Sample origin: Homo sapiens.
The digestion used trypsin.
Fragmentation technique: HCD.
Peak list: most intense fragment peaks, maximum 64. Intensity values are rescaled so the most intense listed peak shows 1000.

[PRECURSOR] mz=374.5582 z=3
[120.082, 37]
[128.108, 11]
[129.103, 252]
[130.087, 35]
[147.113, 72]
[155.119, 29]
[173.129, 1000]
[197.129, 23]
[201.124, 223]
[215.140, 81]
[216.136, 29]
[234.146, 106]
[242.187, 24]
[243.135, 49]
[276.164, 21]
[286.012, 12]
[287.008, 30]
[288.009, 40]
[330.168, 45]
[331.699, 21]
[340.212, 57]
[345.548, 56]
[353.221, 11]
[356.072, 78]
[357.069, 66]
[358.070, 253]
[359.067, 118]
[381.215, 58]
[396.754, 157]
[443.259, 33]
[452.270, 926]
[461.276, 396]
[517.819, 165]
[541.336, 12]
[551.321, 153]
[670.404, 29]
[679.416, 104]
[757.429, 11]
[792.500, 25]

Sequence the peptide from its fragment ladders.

The precursor ion (m/z 374.5582, charge 3+) has a neutral mass of 1120.653 Da.

The y ions, taken from the C-terminus, build up from water plus a proton (19.018):
y1 147.113: +128.095 = K
y2 234.146: +87.033 = S
y3 381.215: +147.069 = F
y5 551.321: +170.106 = tentatively A + V, or G + L/I, order unknown
y6 679.416: +128.095 = K
y7 792.500: +113.084 = L/I
From the end of the y ladder to the whole peptide (MH+): 329.16 = a gap, not read here

b series from the N-terminal end, starting value H+ (1.007):
b2 201.124: +200.117 = tentatively L/I + S, or T + V, order unknown
b3 330.168: +129.044 = E

Combined: {200.117}ELK{170.106}FSK. These steps give only the mass of each gap. L = Leu or Ile.

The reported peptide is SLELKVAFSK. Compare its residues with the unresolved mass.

200.117 = SL (calculated 200.116)
170.106 = VA (calculated 170.106)
Peptide mass: 1120.649 Da (calculated).

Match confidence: 99%
Peak assignments: 120.082 -> Imm-F | 129.103 -> y1-18 | 130.087 -> y1-17 | 147.113 -> y1 | 173.129 -> a2 | 201.124 -> b2 | 215.140 -> int. LE-28 | 216.136 -> y2-18 | 234.146 -> y2 | 242.187 -> int. LK | 243.135 -> int. LE | 276.164 -> y5^2 | 330.168 -> b3 | 331.699 -> y6-17^2 | 340.212 -> y6^2 | 345.548 -> y9^3 | 381.215 -> y3 | 396.754 -> y7^2 | 452.270 -> y8-18^2 | 461.276 -> y8^2 | 517.819 -> y9^2 | 551.321 -> y5 | 679.416 -> y6 | 792.500 -> y7